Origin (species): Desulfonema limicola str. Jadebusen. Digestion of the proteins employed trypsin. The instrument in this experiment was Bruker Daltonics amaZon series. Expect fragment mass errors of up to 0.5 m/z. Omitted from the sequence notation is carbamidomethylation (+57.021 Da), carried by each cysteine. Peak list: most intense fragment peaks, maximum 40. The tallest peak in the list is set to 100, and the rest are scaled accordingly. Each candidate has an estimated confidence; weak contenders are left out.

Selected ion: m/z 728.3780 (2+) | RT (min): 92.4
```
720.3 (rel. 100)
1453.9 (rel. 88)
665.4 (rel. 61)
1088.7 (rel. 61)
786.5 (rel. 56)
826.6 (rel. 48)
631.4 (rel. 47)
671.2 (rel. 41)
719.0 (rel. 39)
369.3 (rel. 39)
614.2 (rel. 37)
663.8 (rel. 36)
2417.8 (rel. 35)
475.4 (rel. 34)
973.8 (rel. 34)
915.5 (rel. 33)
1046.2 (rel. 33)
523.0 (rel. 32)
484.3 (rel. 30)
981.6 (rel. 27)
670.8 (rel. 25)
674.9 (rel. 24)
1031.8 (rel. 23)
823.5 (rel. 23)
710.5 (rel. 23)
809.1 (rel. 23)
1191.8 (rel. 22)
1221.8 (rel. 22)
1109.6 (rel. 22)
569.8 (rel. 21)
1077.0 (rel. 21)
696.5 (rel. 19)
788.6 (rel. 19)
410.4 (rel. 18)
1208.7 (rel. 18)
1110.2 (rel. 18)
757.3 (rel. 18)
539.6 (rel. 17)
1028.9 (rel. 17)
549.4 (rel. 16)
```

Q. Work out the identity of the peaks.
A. 410.4 [b4-H2O] | 475.4 [y5] | 569.8 [y11-H2O^2+] | 614.2 [y12^2+] | 663.8 [y13^2+] | 671.2 [y7] | 719.0 [prec-H2O^2+] | 720.3 [prec-NH3^2+] | 757.3 [a7] | 786.5 [y8] | 915.5 [y9] | 981.6 [b9] | 1028.9 [y10] | 1109.6 [b11] | 1191.8 [b12-NH3] | 1208.7 [b12]

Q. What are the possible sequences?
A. EVAQLEDPVGAVTK
Conf.: confident, 99%
Close rivals: none

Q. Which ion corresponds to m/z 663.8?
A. Ion y13^2+ is the peak at m/z 663.8: the last 13 residues (VAQLEDPVGAVTK), charge 2+.

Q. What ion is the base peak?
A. m/z 720.3 is assigned as prec-NH3^2+, that is, the whole peptide after loss of ammonia.

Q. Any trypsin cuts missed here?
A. Missed sites: 0.